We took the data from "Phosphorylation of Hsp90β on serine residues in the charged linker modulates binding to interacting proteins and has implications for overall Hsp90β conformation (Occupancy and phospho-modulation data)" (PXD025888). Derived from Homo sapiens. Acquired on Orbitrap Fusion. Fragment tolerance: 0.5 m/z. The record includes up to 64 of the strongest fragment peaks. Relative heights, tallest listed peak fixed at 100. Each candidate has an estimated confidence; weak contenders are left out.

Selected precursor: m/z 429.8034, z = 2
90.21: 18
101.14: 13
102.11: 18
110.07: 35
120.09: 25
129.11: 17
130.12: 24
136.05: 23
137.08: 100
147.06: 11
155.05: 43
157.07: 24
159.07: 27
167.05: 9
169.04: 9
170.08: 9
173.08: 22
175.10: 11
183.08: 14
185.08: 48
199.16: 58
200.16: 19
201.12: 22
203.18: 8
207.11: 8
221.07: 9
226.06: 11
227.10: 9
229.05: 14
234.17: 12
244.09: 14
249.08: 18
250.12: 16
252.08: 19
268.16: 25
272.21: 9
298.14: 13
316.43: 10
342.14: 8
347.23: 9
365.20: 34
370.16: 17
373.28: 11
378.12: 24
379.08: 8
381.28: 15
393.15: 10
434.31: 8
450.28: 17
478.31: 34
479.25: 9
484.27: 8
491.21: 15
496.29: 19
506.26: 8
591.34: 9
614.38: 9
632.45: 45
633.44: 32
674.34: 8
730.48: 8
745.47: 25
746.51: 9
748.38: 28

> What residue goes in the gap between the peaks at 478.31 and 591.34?
Here the gap is 113.03, a match for leucine or isoleucine (L/I) with its residue mass of 113.08.

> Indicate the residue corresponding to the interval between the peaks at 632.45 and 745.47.
Delta = 113.02; match: leucine or isoleucine (L/I) (residue mass 113.08).

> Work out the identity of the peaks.
m/z 137.08: y1-H2O
m/z 199.16: a2
m/z 632.45: y5
m/z 155.05: y1
m/z 478.31: b4
m/z 268.16: y2
m/z 745.47: y6
m/z 496.29: y4
m/z 381.28: y3
m/z 373.28: y6^2+
m/z 746.51: y6 isotope
m/z 614.38: y5-H2O
m/z 227.10: b2
m/z 591.34: b5

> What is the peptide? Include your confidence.
IIK[Label:13C(6)15N(2)]DILK[Label:13C(6)15N(2)]
Conf.: 0.99